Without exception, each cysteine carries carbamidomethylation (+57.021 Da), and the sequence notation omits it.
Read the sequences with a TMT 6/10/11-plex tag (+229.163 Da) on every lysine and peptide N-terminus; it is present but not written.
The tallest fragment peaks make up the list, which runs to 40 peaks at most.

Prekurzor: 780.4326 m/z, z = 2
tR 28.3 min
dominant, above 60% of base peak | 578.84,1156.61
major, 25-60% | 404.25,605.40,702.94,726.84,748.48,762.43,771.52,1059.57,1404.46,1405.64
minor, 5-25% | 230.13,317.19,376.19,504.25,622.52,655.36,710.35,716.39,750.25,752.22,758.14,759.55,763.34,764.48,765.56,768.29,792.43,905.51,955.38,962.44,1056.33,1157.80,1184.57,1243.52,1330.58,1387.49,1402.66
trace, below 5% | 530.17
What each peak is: 317.19 b1+, 376.19 y1+ or a2+, 404.25 b2+, 504.25 y2+, 530.17 y7++, 578.84 y8++, 605.40 y3+, 622.52 y9++, 655.36 b5+, 750.25 y4-H2O+, 768.29 y4+, 771.52 prec-H2O++, 792.43 b6+, 905.51 y5+, 955.38 b7+, 962.44 y6+, 1056.33 b8+, 1059.57 y7+, 1156.61 y8+, 1157.80 y8+ isotope, 1184.57 b9+, 1243.52 y9+
Top candidate: SSPPGHYTQK (99%)
PTMs: only the fixed ones
Formula: C64[13C]8H112N16[15N]2O20
Explained intensity: 59%
Cleavages seen: 9 of 9
Organism: Mus musculus
Precursor neutral mass: 1558.851 Da
Residues the ladder does not order: none

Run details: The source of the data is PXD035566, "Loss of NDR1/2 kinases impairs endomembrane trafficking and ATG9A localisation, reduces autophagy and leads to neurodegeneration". Sampled organism(s): Mus musculus. The study asks how loss of the kinases NDR1 and NDR2 in neurons affects brain proteostasis, endocytosis and autophagy. Hippocampi from five neuron-specific Ndr1/2 double knockout mice and five control littermates at postnatal day 20 were TMT 10-plex labelled and analysed for total proteome and phosphoproteome. Only two runs are deposited: one high-pH fraction of the total proteome acquired with two fragmentation methods. Conditions of this sample: strain: C57BL/6J background; material: hippocampus; time: postnatal day 20; extract: total proteome (phospho-enrichment flow-through), high-pH reversed-phase fraction; tmt mix: 5 control and 5 Ndr1/2 double knockout hippocampi; fraction: high-pH fraction 4. The protease used was trypsin. Recorded with CID fragmentation (instrument: Orbitrap Eclipse). Low-resolution MS/MS; allow 0.5 m/z on fragment masses.